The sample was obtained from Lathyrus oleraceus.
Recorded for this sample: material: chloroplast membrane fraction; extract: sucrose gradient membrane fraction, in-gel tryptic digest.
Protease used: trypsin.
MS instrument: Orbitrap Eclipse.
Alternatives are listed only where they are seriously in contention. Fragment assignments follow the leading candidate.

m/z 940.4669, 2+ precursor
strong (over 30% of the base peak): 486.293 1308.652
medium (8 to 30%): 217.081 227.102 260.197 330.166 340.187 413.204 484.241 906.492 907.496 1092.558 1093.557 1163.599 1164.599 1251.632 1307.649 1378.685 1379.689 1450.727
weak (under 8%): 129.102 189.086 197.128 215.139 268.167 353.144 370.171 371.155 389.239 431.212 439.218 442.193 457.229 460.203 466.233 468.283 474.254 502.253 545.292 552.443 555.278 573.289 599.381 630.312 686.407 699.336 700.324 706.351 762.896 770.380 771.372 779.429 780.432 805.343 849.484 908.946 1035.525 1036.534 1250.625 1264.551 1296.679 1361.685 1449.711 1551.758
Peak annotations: 260.20 [y2], 389.24 [y3], 486.29 [y4], 599.38 [y5], 686.41 [y6], 906.49 [y8], 1035.53 [y9], 1092.56 [y10], 1163.60 [y11], 1250.63 [y12], 1307.65 [y13], 1378.69 [y14], 1449.71 [y15], 217.08 [b2], 330.17 [b3], 431.21 [b4], 502.25 [b5], 573.29 [b6], 630.31 [b7], 129.10 [y1-H2O], 468.28 [y4-H2O], 413.20 [b4-H2O], 484.24 [b5-H2O], 555.28 [b6-H2O], 699.34 [b8-H2O], 189.09 [a2], 474.25 [a5], 545.29 [a6], 197.13 [int. IT-H2O], 215.14 [int. IT], 227.10 [int. PE], 340.19 [int. IPE], 907.50 [y8 isotope], 1093.56 [y10 isotope]
Possible peptides:
1. SEITAAGSAGEGYSIPELK | 99%
Modified residues: none | Formula: C81H130N20O31 | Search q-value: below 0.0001 | Source protein: 1-acyl-sn-glycerol-3-phosphate acyltransferase (KIW84_010589, A0A9D4YMI0) | Protein positions: 62-80